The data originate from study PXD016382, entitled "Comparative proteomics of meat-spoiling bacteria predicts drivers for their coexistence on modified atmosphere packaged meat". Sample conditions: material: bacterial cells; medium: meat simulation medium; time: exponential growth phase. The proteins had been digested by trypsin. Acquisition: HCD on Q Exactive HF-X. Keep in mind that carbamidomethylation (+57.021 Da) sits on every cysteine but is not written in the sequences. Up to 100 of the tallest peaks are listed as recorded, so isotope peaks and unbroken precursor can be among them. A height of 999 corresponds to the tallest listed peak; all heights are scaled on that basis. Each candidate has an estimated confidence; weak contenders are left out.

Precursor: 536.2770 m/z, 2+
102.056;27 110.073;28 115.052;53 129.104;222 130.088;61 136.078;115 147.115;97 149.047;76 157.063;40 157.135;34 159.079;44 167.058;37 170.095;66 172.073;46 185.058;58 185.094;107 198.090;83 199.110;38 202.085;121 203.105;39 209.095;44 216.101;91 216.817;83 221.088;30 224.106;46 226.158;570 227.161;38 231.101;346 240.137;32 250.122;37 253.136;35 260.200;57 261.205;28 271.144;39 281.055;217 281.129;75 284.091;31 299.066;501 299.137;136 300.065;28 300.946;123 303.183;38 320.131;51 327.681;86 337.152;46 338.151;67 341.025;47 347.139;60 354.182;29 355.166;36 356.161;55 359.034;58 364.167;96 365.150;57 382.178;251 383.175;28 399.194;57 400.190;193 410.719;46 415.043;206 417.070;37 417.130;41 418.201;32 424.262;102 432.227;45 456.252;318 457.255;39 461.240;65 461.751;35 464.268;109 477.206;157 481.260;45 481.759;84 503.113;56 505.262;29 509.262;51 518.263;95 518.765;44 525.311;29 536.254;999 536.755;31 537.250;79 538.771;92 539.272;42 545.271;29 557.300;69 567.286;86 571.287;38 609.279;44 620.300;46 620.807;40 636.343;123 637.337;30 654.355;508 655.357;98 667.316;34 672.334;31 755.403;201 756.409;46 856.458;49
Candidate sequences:
1. GGTTTPTPKPD (confidence 0.99)
Chemical formula: C45H74N12O18; Calculated monoisotopic mass: 1070.5244 Da; Error: +14.0 ppm; Explained intensity: 27%; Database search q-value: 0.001; Source protein: Peptidoglycan hydrolase (RAK27_15350, A0AAW9KA68); Organism: Carnobacterium maltaromaticum; Measured neutral mass: 1070.539 Da; Termini: one end was not made by the enzyme
Assigned peaks:
b2: 115.052
b3-H2O: 198.090
b3: 216.101
y2: 231.101
b4-H2O: 299.137
y6(2+): 327.681
b5-H2O: 400.190
b5: 418.201
int. PTPK: 424.262
y4: 456.252
y4+i: 457.255
b10-NH3(2+): 461.240
y5: 557.300
y6-H2O: 636.343
y6: 654.355
y6+i: 655.357
y7: 755.403
y7+i: 756.409
y8: 856.458